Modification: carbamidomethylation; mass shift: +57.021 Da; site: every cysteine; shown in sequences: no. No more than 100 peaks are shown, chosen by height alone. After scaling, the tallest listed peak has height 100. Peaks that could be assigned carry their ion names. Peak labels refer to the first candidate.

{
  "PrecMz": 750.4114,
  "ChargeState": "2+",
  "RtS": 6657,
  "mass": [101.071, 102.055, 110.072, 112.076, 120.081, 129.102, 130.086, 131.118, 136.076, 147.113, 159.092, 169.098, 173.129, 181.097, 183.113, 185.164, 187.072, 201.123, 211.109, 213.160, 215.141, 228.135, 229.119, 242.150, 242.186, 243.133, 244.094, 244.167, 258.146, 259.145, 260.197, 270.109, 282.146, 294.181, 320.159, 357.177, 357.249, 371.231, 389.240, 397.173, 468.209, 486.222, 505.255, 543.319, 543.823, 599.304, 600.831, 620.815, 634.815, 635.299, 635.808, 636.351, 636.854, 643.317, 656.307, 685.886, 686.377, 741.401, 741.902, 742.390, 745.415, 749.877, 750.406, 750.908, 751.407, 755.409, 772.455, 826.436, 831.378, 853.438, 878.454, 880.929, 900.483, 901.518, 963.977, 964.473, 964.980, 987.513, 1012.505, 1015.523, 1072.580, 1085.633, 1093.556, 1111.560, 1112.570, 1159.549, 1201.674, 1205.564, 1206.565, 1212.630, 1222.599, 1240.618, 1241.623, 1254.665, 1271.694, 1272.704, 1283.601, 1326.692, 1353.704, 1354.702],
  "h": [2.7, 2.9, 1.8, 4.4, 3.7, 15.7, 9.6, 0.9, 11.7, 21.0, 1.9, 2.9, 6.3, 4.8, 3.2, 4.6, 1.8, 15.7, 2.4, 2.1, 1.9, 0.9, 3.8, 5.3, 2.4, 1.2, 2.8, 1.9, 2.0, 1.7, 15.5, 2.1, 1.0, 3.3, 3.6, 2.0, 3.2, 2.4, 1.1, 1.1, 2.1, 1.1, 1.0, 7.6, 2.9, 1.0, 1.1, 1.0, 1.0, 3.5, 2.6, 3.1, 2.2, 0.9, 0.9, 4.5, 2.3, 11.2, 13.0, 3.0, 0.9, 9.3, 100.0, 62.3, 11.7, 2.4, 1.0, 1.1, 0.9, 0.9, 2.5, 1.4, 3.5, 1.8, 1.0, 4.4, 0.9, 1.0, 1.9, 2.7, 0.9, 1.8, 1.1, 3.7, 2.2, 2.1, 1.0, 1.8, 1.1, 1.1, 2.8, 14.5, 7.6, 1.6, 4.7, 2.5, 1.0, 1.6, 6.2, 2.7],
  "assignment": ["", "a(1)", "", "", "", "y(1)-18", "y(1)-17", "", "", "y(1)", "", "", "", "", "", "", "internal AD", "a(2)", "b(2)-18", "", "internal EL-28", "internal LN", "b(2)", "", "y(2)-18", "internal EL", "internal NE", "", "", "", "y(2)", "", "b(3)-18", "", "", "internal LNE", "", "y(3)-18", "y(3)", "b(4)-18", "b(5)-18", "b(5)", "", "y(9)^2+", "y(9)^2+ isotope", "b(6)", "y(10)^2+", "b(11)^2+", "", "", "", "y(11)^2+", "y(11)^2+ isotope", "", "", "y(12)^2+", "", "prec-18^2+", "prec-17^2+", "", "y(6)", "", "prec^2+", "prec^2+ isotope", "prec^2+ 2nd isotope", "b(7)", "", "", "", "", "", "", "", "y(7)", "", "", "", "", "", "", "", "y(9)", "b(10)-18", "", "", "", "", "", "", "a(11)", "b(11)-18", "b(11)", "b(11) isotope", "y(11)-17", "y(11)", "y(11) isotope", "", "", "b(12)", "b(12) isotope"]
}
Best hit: EVADAIRLNEELK - confident
Modified residues: none; Elemental formula: C64H110N18O23; Monoisotopic mass: 1498.7991 Da; Mass error: +6.1 ppm; Intensity explained: 74%; Bond coverage: 10 of 12; From protein: 45 kDa calcium-binding protein (SDF4, Q9BRK5); Residues: 176-188; Precursor neutral mass: 1498.808 Da; Residues the ladder does not order: L8-E10

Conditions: Taxon: Homo sapiens. Conditions of this sample: material: colorectal tissue, microdissected cells (FFPE); clinical group: adenoma. For digestion, trypsin was used. MS/MS fragmentation: HCD.